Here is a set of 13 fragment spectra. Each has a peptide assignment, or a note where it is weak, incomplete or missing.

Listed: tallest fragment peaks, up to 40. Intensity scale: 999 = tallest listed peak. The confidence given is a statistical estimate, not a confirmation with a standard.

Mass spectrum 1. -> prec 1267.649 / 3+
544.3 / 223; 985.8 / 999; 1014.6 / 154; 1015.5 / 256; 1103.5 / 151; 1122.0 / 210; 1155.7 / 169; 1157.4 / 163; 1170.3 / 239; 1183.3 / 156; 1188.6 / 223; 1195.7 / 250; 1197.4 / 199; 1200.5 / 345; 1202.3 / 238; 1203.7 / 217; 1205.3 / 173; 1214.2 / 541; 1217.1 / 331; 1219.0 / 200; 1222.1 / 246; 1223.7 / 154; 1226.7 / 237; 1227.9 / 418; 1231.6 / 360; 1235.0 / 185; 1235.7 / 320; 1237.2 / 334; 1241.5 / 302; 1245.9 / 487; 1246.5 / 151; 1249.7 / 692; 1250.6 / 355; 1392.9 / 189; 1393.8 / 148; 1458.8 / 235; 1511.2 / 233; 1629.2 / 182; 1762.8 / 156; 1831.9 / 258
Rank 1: (tmt)-ATEGGGEALSGGPEC(cam)EVPLM(ox)GYPGPSLQGVLPAK(tmt) at M+1 (prob. 0.55); or another sequence or form (prob. 0.45)
Assignments:
ion	m/z
y17^2+	985.8
b9	1015.5
b22-H2O^2+	1195.7
y3	544.3
a12	1188.6
y12	1392.9
b31^2+	1629.2
y12 isotope	1393.8

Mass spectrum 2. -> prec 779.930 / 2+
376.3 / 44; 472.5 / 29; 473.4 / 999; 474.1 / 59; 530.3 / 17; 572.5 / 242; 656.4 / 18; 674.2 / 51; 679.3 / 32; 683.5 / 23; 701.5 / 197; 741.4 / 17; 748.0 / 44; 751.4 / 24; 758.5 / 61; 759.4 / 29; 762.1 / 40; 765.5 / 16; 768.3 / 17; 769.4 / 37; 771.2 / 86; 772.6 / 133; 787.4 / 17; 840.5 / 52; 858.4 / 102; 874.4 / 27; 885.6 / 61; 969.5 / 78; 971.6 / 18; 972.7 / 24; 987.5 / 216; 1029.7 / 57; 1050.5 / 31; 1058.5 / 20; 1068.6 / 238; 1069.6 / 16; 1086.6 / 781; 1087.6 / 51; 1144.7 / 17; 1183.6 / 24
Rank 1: LVDSDGSLAEVPK(tmt) (prob. 0.99)
From protein: Metalloreductase STEAP3 (Steap3, Q8CI59)
Assignments:
ion	m/z
y2	473.4
b11	1086.6
y3	572.5
b11-H2O	1068.6
b10	987.5
y4	701.5
y5	772.6
b9	858.4
precursor-H2O^2+	771.2
b10-H2O	969.5
y6	885.6
y8	1029.7
b9-H2O	840.5
b11 isotope	1087.6
y1	376.3
b8-H2O	769.4
y7	972.7
b12	1183.6
y4-H2O	683.5
b8	787.4
b5	530.3
b11-H2O isotope	1069.6

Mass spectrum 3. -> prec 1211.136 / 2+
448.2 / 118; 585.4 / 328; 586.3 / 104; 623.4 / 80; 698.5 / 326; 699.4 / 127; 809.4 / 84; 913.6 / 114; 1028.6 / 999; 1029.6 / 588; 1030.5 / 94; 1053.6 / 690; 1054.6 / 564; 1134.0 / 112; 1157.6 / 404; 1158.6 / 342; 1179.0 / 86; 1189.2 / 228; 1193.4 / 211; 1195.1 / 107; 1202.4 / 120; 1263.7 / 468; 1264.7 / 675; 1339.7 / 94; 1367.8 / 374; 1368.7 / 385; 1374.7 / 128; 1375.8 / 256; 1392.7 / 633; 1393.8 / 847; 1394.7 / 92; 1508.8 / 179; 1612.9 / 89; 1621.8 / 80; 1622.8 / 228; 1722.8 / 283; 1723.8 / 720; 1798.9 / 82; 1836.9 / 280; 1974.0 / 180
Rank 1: (tmt)-AFHITNDEPIPFWTFLSR at M+1 (prob. 0.90); or (tmt)-AFHITN(deam)DEPIPFWTFLSR (prob. 0.10)
The extra dalton could be deamidation or an isotope peak.
From protein: Sterol-4-alpha-carboxylate 3-dehydrogenase, decarboxylating (Nsdhl, Q9R1J0)
Assignments (top candidate):
ion	m/z
b7	1028.6
y8	1053.6
y11	1392.7
b7 isotope	1029.6
y8 isotope	1054.6
y10	1263.7
b8	1157.6
b10 isotope	1368.7
b10	1367.8
b8 isotope	1158.6
b3	585.4
b4	698.5
y14	1722.8
y11-NH3	1375.8
y11-H2O	1374.7
b4 isotope	699.4
b2	448.2
b6	913.6
b3 isotope	586.3
a10	1339.7
y6	809.4
y5	623.4
y13	1621.8

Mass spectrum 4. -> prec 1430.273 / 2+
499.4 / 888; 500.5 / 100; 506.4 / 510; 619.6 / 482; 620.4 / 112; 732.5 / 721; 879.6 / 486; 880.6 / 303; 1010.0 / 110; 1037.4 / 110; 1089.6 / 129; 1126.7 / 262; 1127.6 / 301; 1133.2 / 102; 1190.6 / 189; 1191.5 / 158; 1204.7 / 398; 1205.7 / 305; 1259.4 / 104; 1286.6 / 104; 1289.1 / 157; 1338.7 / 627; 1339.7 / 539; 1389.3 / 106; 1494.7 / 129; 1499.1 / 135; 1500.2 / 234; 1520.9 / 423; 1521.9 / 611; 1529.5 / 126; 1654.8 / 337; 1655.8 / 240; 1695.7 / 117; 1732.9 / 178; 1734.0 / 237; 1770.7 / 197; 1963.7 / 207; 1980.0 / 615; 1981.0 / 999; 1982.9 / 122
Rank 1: (tmt)-LYILFPLDC(cam)GVPDNLSVVDPNIR at M+1 (prob. 0.90)
From protein: Stimulator of interferon genes protein (Sting1, Q3TBT3)
Assignments:
ion	m/z
y4	499.4
b4	732.5
y12	1338.7
y18	1980.0
y12 isotope	1339.7
b2	506.4
b5	879.6
b3	619.6
b11	1520.9
b8	1204.7
y15	1654.8
b8 isotope	1205.7
b5 isotope	880.6
y10	1126.7
y15 isotope	1655.8
b13 isotope	1734.0
b13	1732.9
b7	1089.6
y14	1494.7
b3 isotope	620.4
y4 isotope	500.5

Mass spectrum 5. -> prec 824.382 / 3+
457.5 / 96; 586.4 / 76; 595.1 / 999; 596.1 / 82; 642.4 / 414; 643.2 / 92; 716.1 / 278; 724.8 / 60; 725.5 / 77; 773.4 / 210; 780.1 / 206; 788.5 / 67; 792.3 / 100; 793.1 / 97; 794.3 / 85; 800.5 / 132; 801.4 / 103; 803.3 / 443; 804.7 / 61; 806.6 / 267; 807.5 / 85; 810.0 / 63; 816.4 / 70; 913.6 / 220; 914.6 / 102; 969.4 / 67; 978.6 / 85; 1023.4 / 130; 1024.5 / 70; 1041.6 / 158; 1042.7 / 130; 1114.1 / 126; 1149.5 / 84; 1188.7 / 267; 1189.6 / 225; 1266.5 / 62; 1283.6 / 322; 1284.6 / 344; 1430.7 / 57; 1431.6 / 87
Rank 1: (tmt)-NTQNLLQM(ox)PYGC(cam)GEQN(deam)MAR (prob. 0.55); or (tmt)-NTQNLLQM(ox)PYGC(cam)GEQ(deam)NMAR (prob. 0.35); or another sequence or form (prob. 0.10)
These differ only in where the modification sits.
From protein: Alpha-2-macroglobulin (A2M, Q7SIH1)
Assignments (top candidate):
ion	m/z
b8^2+	595.1
y11^2+	642.4
y11	1283.6
y12^2+ or b10-H2O^2+	716.1
y7	806.6
b8	1188.7
b8 isotope	1189.6
b6	913.6
y13^2+	780.1
b7	1041.6
b5	800.5
y9	1023.4
b7 isotope	1042.7
b6 isotope	914.6
b6^2+	457.5
y7 isotope	807.5
b18^2+	1149.5
y9 isotope	1024.5
y7-H2O	788.5
y11-NH3	1266.5
b10^2+	724.8
y12	1430.7

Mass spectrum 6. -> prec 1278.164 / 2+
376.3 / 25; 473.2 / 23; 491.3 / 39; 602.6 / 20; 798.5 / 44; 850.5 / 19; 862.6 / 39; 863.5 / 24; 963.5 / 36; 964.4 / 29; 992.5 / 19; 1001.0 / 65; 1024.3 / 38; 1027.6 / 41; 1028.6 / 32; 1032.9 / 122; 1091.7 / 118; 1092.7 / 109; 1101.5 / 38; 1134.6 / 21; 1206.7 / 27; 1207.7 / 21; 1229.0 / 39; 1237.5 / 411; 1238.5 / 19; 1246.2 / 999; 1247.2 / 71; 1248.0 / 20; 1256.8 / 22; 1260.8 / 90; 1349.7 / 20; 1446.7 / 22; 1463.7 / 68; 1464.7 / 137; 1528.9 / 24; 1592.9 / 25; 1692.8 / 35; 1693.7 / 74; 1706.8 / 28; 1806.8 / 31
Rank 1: (tmt)-QMVDMLVESSN(deam)NVEM(ox)ILK(tmt) (prob. 0.50); or (tmt)-QMVDM(ox)LVESSN(deam)NVEMILK(tmt) (prob. 0.05); or (tmt)-QM(ox)VDMLVESSN(deam)NVEMILK(tmt) (prob. 0.05); or (tmt)-QMVDMLVESSNN(deam)VEM(ox)ILK(tmt) (prob. 0.05); or another sequence or form (prob. 0.35)
These differ only in where the modification sits.
Assignments (top candidate):
ion	m/z
b11	1464.7
y7	1091.7
b14	1806.8
y8	1206.7
y1	376.3
b11-H2O	1446.7
y8 isotope	1207.7
y3	602.6
b10	1349.7

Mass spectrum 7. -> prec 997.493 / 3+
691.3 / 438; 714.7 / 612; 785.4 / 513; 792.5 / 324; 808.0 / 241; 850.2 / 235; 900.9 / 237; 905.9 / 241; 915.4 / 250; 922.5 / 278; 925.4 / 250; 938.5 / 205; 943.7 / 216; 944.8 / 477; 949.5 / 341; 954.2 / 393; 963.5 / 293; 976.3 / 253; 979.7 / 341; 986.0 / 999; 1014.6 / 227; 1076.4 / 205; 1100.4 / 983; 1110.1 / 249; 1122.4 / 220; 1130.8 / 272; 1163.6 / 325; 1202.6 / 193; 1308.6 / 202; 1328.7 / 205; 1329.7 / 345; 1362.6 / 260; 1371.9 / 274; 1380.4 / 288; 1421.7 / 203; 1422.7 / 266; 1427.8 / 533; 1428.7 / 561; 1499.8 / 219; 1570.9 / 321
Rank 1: (tmt)-AAAQEADGAGSAVVAAGGGSSGQVTSN(deam)GSIGR (prob. 0.75); or another sequence or form (prob. 0.25)
Assignments:
ion	m/z
b24^2+	1100.4
b14 isotope	1428.7
b14	1427.8
b16^2+	785.4
y7	691.3
y12	1163.6
y8	792.5
b30^2+	1380.4
a8	915.4
b8-H2O	925.4
b9	1014.6
b8	943.7
y11	1076.4
b13	1328.7
y16	1421.7

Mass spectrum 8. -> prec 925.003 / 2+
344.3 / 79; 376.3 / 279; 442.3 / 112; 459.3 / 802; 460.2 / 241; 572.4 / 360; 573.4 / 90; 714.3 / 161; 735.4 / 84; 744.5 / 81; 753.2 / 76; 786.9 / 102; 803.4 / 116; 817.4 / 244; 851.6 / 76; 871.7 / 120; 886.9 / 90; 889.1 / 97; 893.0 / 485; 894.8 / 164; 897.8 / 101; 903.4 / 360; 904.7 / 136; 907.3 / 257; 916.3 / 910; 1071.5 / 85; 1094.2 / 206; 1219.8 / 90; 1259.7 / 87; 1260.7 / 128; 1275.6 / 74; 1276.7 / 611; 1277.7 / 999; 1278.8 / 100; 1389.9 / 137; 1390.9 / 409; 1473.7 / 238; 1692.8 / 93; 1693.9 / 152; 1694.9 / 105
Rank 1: (tmt)-NDIPSTQENLMK(tmt) at M+1 (prob. 0.40); or another sequence or form (prob. 0.60)
Assignments:
ion	m/z
b2	459.3
y9	1276.7
b3	572.4
y1	376.3
b2 isotope	460.2
y10	1389.9
b2-NH3	442.3
b3 isotope	573.4
y9-NH3	1259.7
b1	344.3
y11^2+	753.2

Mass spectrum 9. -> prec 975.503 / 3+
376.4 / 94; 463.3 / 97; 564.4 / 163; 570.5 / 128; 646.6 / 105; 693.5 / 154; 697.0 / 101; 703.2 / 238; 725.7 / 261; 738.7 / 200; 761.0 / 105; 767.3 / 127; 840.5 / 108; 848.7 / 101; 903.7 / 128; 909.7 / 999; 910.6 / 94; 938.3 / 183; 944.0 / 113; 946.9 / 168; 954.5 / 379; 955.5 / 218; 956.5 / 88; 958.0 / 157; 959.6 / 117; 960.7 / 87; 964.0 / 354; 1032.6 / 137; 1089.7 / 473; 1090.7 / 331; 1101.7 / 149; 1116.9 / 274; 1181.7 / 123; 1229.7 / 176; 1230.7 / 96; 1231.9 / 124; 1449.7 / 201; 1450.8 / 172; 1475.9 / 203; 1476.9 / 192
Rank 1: (tmt)-GALVLGYEGW(ox)LAGYQM(ox)NFETSK(tmt) (prob. 0.75); or another sequence or form (prob. 0.25)
Assignments:
ion	m/z
y13-H2O^2+	909.7
b9	1089.7
y6	954.5
b9 isotope	1090.7
b18^2+	1116.9
b11^2+	703.2
y6 isotope	955.5
b12	1475.9
y10	1449.7
b12^2+	738.7
b12 isotope	1476.9
y8	1229.7
y10 isotope	1450.8
y14^2+	946.9
y3	564.4
y4	693.5
y7	1101.7
b8	1032.6
b4	570.5
b7 or b15-H2O^2+	903.7
b13^2+	767.3
b20^2+	1231.9
y5	840.5
b10^2+	646.6
y11^2+	761.0
y9^2+	697.0
b14^2+	848.7
y2	463.3
y8 isotope	1230.7
y1	376.4

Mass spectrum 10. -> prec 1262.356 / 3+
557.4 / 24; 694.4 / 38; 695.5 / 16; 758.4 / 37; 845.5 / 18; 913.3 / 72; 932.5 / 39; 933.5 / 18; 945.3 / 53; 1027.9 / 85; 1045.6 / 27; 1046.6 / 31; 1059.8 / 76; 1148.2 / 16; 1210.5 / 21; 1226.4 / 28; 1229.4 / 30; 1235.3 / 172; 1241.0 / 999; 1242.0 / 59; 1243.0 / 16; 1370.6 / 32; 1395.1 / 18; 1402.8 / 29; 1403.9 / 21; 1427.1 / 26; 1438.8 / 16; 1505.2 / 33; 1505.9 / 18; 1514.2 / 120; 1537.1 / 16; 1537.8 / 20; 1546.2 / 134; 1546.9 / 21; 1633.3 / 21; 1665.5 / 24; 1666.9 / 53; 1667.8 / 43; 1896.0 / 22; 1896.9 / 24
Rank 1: (tmt)-IITHPNFNGNTLDNDIM(ox)LIK(tmt)LSSPATLNSR at M+1 (prob. 0.75); or (tmt)-IITHPNFN(deam)GNTLDNDIM(ox)LIK(tmt)LSSPATLNSR (prob. 0.05); or another sequence or form (prob. 0.20)
The extra dalton could be deamidation or an isotope peak.
From protein: Trypsin (P00761)
Assignments (top candidate):
ion	m/z
y26^2+	1546.2
b23^2+	1514.2
y17^2+	1059.8
b13	1666.9
y15^2+	945.3
b13 isotope	1667.8
y9	932.5
b4	694.4
y7	758.4
b20^2+	1370.6
y11	1402.8
y10	1045.6
b21^2+	1427.1
b3	557.4
b15 isotope	1896.9
b15	1896.0
y11 isotope	1403.9
y8	845.5
y9 isotope	933.5
b11	1438.8
b4 isotope	695.5

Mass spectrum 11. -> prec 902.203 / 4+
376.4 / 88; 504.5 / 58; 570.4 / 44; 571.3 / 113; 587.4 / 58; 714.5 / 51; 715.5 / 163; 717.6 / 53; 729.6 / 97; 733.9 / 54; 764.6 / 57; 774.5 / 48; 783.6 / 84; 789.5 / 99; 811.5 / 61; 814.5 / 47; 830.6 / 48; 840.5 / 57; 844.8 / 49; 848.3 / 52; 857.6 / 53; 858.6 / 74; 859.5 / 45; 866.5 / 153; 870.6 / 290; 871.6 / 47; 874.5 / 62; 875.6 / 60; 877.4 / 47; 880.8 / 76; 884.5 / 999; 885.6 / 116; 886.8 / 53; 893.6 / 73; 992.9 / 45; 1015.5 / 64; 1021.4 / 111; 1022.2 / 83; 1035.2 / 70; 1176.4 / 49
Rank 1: (tmt)-LFSASEFEDPIVGEDIEC(cam)ANSMGLFLQK(tmt) at M+1 (prob. 0.55); or (tmt)-LFSASEFEDPIVGEDIEC(cam)AN(deam)SMGLFLQK(tmt) (prob. 0.10); or another sequence or form (prob. 0.35)
The extra dalton could be deamidation or an isotope peak.
Assignments (top candidate):
ion	m/z
y13^2+	870.6
y16^2+	1021.4
y1	376.4
y2	504.5
y4	764.6
b5-H2O	717.6

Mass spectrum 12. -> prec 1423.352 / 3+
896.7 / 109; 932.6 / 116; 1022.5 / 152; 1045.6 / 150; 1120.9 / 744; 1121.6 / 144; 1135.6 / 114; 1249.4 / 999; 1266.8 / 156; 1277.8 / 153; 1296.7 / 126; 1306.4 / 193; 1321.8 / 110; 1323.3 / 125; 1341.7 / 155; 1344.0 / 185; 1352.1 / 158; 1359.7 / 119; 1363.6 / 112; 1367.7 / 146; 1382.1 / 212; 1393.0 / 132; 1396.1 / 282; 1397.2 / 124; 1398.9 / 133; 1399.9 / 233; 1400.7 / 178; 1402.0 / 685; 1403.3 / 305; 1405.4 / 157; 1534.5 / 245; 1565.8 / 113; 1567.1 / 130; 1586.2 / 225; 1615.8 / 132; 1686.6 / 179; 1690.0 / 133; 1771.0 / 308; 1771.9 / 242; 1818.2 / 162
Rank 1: (tmt)-HQDEAVILSYVNGDPC(cam)PPETDDGEPC(cam)VFPFIYK(tmt) at M+1 (prob. 0.65); or (tmt)-HQDEAVILSYVN(deam)GDPC(cam)PPETDDGEPC(cam)VFPFIYK(tmt) (prob. 0.05); or another sequence or form (prob. 0.30)
The extra dalton could be deamidation or an isotope peak.
Assignments (top candidate):
ion	m/z
y19^2+	1249.4
y17^2+	1120.9
b14	1771.0
b14 isotope	1771.9
y9	1399.9
y11	1586.2
b28^2+	1686.6
y9 isotope	1400.7
b22^2+	1341.7
b7	1022.5
y25^2+	1567.1
b8	1135.6
y5	896.7

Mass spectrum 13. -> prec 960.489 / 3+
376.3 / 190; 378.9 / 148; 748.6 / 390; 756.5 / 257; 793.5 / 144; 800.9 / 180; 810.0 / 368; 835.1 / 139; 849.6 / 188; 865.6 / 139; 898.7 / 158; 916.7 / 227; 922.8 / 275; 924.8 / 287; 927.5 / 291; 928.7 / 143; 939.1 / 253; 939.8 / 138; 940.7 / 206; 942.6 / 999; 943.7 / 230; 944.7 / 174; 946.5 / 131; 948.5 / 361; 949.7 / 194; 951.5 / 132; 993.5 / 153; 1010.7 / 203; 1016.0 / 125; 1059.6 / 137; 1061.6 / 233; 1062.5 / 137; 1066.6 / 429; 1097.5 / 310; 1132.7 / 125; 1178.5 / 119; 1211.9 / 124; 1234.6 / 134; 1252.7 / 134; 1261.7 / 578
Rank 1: (tmt)-IDFEDVIAEPEGTHSFDGIW(ox)K(tmt) (prob. 0.70); or another sequence or form (prob. 0.30)
Assignments:
ion	m/z
b9	1261.7
b17^2+	1066.6
y4	748.6
y12^2+	810.0
b6	948.5
y7	1097.5
b7	1061.6
y6	1010.7
b6 isotope	949.7
y1	376.3
b5	849.6
y6-NH3	993.5
y13-H2O^2+	865.6
b7 isotope	1062.5
y8	1234.6
b20^2+	1252.7
b8	1132.7
y16^2+	1016.0
y19^2+	1211.9

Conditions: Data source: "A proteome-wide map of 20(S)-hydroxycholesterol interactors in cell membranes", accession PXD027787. The biological source of the sample is Mus musculus. Sample details: strain: NIH3T3; material: cell lysate; extract: biotinylated 20(S)-hydroxycholesterol probe pulldown; method: TMT6plex labelling, real-time search. The proteins had been digested by trypsin. Fragmentation by CID. Fragments were measured at unit resolution, so match them within 0.5 m/z.